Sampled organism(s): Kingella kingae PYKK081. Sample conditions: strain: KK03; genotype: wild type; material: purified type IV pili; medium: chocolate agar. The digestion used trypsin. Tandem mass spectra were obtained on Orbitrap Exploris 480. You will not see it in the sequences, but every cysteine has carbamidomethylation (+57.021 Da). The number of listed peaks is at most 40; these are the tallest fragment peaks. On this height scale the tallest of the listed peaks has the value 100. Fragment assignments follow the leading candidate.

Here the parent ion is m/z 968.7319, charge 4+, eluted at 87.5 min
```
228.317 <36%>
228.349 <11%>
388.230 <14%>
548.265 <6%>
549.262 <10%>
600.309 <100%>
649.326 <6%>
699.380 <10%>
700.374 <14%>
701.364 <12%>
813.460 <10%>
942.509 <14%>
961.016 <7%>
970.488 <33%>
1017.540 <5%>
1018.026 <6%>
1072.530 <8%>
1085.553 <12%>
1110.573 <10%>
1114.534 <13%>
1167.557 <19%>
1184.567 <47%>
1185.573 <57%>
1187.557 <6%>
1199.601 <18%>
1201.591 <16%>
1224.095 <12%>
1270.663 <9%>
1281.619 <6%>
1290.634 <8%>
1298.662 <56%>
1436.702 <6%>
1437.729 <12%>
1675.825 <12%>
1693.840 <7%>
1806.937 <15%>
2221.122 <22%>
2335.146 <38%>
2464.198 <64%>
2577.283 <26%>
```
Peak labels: y3 +NVR = 388.230, y5 +PD = 600.309, y6 +V = 699.380, y10 = 1199.601, y11 +V = 1298.662, b12 = 1184.567, b13²⁺ +L = 649.326, y11-NH3 = 1281.619, y18-NH3²⁺ = 1072.530, b11-H2O²⁺ = 548.265, b12-NH3 = 1167.557, b17-H2O = 1693.840, b12 isotope = 1185.573
Peptide: ISDNRNPTASGALIEDGENLLQQHVEEEIVPDNVR, tentative
Precursor neutral mass: 3870.898 Da